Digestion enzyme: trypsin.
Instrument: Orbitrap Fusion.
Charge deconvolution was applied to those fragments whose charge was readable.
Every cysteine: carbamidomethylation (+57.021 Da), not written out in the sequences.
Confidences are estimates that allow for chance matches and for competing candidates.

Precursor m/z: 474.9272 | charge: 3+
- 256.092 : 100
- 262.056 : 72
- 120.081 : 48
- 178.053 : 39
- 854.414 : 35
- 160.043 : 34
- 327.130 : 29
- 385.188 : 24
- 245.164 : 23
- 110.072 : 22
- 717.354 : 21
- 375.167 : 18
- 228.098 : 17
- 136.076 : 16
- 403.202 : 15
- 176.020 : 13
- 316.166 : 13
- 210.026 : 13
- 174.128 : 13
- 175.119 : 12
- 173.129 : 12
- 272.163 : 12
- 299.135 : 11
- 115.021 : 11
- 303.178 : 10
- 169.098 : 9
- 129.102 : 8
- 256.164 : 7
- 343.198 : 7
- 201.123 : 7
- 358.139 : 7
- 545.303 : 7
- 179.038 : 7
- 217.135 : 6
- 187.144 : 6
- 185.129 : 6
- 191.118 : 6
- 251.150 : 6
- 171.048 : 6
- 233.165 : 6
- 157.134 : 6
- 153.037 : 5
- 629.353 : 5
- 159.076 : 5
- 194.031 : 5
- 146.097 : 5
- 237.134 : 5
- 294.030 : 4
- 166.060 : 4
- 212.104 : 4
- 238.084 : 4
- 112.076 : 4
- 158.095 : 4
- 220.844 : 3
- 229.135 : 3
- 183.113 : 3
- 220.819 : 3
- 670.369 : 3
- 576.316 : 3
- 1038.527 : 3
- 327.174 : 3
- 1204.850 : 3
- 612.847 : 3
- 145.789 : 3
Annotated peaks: 175.12 [y1] | 303.18 [y2] | 545.30 [y4] | 717.35 [y6] | 854.41 [y7] | 1038.53 [y9] | 576.32 [y10(2+)] | 201.12 [b2] | 272.16 [b3] | 158.10 [y1-NH3] | 183.11 [b2-H2O] | 173.13 [a2] | 110.07 [imm H]
Possible sequences:
1) ISALALHGDLEQR, probability 0.99
Mods: none; Formula: C61H103N19O20; Bonds covered: 8 of 12; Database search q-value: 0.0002; Neutral mass: 1421.760 Da; Order not shown by the fragments: I1-S2, A5-L6, G8-D9, L10-E11